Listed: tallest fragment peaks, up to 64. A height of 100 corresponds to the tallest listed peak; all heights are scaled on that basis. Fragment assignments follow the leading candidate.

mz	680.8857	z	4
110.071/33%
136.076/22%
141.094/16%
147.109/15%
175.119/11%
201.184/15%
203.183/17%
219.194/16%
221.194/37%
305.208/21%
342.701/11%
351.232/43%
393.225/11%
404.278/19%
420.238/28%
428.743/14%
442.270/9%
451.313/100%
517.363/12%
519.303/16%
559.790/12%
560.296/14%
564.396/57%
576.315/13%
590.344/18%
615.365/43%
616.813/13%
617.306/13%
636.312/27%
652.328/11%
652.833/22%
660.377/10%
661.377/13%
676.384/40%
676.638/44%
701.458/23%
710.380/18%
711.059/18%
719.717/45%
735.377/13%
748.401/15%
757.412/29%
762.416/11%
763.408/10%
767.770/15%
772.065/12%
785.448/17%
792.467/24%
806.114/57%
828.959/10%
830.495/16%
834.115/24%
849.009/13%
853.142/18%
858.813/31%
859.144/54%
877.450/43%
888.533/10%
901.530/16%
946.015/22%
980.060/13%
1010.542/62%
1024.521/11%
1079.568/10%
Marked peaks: 451.313 y1+, 564.396 y2+, 701.458 y3+, 351.232 y3++, 830.495 y4+, 901.530 y5+, 576.315 y7++, 792.467 y8++, 849.009 y9++, 615.365 y10+++, 980.060 y11++, 711.059 y13+++, 767.770 y15+++, 420.238 b1+, 519.303 b2+, 590.344 b3+, 661.377 b4+, 762.416 b5+, 877.450 b6+, 1024.521 b7+, 785.448 b9++, 828.959 b10++, 946.015 b12++, 1010.542 b13++, 719.717 b14+++, 757.412 b15+++, 442.270 y5-H2O++, 676.384 precursor-H2O++++, 676.638 precursor-NH3++++, 110.071 H immonium, 136.076 Y immonium, 305.208 whole tag
Hits: {"[iTRAQ8plex]-DVAATDFIK[iTRAQ8plex]SYAEHLK[iTRAQ8plex]": "99%"}
Elemental formula: C103[13C]21H198N29[15N]3O35 | Calculated monoisotopic mass: 2719.5313 Da | Error: -6.5 ppm | Intensity explained: 60% | Backbone bonds with an ion: 15 of 15 | Protein match: 40S ribosomal protein S19 (PTTT1_LOCUS40327, A0A8J9X714) | Protein positions: 12-27 | Organism: Phaeodactylum tricornutum | Measured neutral mass: 2719.514 Da

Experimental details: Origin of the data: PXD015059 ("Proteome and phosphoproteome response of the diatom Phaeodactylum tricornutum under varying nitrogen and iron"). The sample is from Phaeodactylum tricornutum. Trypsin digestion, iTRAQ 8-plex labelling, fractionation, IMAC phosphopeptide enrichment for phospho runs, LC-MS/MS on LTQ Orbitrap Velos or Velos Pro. The sample: material: cells. enzyme=trypsin. For these measurements the instrument was LTQ Orbitrap Velos.